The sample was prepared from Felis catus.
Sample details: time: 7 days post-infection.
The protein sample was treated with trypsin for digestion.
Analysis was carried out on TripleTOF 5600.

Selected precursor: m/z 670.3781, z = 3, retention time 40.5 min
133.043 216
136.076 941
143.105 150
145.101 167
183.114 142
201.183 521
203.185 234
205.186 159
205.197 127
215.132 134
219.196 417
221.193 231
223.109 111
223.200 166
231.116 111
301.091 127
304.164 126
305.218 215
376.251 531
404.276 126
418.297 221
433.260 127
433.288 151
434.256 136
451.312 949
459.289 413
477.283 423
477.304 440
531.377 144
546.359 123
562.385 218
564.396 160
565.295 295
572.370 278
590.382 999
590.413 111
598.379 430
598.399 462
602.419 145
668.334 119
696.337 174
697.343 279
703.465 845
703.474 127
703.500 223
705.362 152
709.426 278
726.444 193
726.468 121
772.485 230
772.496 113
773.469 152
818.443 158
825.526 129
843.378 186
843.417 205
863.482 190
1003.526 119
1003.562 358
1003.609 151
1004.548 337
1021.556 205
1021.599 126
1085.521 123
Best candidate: [iTRAQ8plex]-ATILC[Carbamidomethyl]ASYVQFK[iTRAQ8plex]
Probability correct: 0.99
Modified residues: an iTRAQ 8-plex tag on the N-terminus, carbamidomethylation on C5 and an iTRAQ 8-plex tag on K12 | Calculated mass: 2008.1277 Da | Explained intensity: 46% | Bond coverage: 10 of 11 | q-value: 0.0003 | Protein's organism: Felis catus | Observed mass: 2008.112 Da | Order not shown by the fragments: A6-S7
Interpreted peaks: 133.043 [imm(C(cam))], 136.076 [imm(Y)], 376.251 [b(1)], 451.312 [y(1)], 459.289 [b(2)-H2O], 477.304 [b(2)], 562.385 [a(3)], 572.370 [b(3)-H2O], 590.382 [b(3)], 598.379 [y(2)], 703.465 [b(4)], 709.426 [y(3)-NH3], 726.444 [y(3)], 825.526 [y(4)], 863.482 [b(5)], 1003.562 [b(7)-H2O], 1021.556 [b(7)]